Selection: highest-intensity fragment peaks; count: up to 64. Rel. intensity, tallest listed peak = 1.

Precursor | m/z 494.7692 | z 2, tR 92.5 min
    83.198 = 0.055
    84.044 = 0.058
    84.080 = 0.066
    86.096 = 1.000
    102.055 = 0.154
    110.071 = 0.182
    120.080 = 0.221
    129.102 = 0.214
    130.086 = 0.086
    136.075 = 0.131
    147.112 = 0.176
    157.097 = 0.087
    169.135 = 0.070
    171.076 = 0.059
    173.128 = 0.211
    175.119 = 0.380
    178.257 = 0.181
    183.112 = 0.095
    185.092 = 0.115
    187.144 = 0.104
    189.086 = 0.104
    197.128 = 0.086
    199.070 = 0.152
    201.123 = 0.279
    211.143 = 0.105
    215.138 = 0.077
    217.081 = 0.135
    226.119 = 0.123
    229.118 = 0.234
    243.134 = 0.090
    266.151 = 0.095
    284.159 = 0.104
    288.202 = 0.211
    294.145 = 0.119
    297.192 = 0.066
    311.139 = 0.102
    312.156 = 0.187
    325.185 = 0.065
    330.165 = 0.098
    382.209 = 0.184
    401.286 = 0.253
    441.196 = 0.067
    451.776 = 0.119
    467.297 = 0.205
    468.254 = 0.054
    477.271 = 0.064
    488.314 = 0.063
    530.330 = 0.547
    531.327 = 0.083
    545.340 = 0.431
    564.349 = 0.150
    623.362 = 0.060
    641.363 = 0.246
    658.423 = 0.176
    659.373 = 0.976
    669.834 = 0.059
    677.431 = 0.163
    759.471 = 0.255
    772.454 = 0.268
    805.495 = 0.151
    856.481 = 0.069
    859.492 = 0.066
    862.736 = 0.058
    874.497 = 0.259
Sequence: ESIEELLR (99%)
Modified residues: none
Elemental formula: C42H73N11O16
Monoisotopic mass: 987.5237 Da
Mass error: +0.2 ppm
Matched intensity: 51%
Backbone bonds with an ion: 7 of 7
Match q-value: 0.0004
Residues the ladder does not order: none
Labelled peaks:
    83.198 = 0.055 (?)
    84.044 = 0.058 (Imm-E-H2O)
    84.080 = 0.066 (?)
    86.096 = 1.000 (Imm-L/I)
    102.055 = 0.154 (a1)
    110.071 = 0.182 (?)
    120.080 = 0.221 (?)
    129.102 = 0.214 (?)
    130.086 = 0.086 (?)
    136.075 = 0.131 (?)
    147.112 = 0.176 (?)
    157.097 = 0.087 (?)
    169.135 = 0.070 (?)
    171.076 = 0.059 (?)
    173.128 = 0.211 (int. SI-CO)
    175.119 = 0.380 (y1)
    178.257 = 0.181 (?)
    183.112 = 0.095 (int. SI-H2O)
    185.092 = 0.115 (?)
    187.144 = 0.104 (?)
    189.086 = 0.104 (a2)
    197.128 = 0.086 (?)
    199.070 = 0.152 (b2-H2O)
    201.123 = 0.279 (int. SI)
    211.143 = 0.105 (?)
    215.138 = 0.077 (int. IE-CO)
    217.081 = 0.135 (b2)
    226.119 = 0.123 (?)
    229.118 = 0.234 (?)
    243.134 = 0.090 (int. IE)
    266.151 = 0.095 (?)
    284.159 = 0.104 (?)
    288.202 = 0.211 (y2)
    294.145 = 0.119 (?)
    297.192 = 0.066 (?)
    311.139 = 0.102 (?)
    312.156 = 0.187 (b3-H2O)
    325.185 = 0.065 (?)
    330.165 = 0.098 (b3)
    382.209 = 0.184 (?)
    401.286 = 0.253 (y3)
    441.196 = 0.067 (b4-H2O)
    451.776 = 0.119 (?)
    467.297 = 0.205 (?)
    468.254 = 0.054 (?)
    477.271 = 0.064 (?)
    488.314 = 0.063 (?)
    530.330 = 0.547 (y4)
    531.327 = 0.083 (?)
    545.340 = 0.431 (?)
    564.349 = 0.150 (?)
    623.362 = 0.060 (?)
    641.363 = 0.246 (y5-H2O)
    658.423 = 0.176 (?)
    659.373 = 0.976 (y5)
    669.834 = 0.059 (?)
    677.431 = 0.163 (?)
    759.471 = 0.255 (?)
    772.454 = 0.268 (y6)
    805.495 = 0.151 (?)
    856.481 = 0.069 (?)
    859.492 = 0.066 (y7)
    862.736 = 0.058 (?)
    874.497 = 0.259 (?)

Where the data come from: Peptides were produced with trypsin as the protease. Method used for fragmentation: HCD.